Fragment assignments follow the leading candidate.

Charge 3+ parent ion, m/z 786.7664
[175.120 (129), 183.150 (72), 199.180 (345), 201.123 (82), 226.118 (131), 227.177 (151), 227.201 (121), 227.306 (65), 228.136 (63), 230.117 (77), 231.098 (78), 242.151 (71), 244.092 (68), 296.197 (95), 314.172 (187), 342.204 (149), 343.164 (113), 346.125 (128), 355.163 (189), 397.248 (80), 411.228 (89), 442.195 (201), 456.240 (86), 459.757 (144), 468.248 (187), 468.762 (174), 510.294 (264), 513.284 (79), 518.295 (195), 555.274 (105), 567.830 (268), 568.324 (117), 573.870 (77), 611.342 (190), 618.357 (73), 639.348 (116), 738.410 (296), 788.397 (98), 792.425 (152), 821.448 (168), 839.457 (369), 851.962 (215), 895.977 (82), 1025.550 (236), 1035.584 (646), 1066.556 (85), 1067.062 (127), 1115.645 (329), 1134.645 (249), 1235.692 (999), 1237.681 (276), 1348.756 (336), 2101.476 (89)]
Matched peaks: 175.120 (y1 +R), 1025.550 (y8), 513.284 (y8²⁺), 1235.692 (y10 +PL), 618.357 (y10²⁺), 1348.756 (y11 +I), 851.962 (y14²⁺ +PQE), 1066.556 (y19²⁺), 227.177 (b2 +LL), 342.204 (b3 +D), 1035.584 (b19²⁺), 456.240 (y7-NH3²⁺), 199.180 (a2), 228.136 (AGV internal), 244.092 (DAG internal), 343.164 (DAGV internal), 355.163 (PQE internal), 442.195 (SPQE internal), 468.248 (PQEI internal), 1067.062 (y19²⁺ 13C)
Best hit: LLDAGVSPQEIPLPHEFLLNR
Posterior probability: 0.90
Modified residues: none
Monoisotopic mass: 2357.2743 Da
Backbone bonds with an ion: 8 of 20
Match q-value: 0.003
Observed mass: 2357.277 Da
Order not fixed by the main ion series: A4-S7, P8-E10, P12-L13, P14-L19

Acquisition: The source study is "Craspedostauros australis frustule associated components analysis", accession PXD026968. The sample was sourced from Craspedostauros australis. Urea/DTT frustule extract or anion-exchange purified FACs run on 6% SDS-PAGE, bands or gel pieces excised, in-gel trypsin digest; nanoLC C18 (30 or 90 min gradient) on Q Exactive HF, DDA. Sample details: material: frustule (cell wall) extract. The proteins were cleaved with trypsin. Run on Q Exactive HF.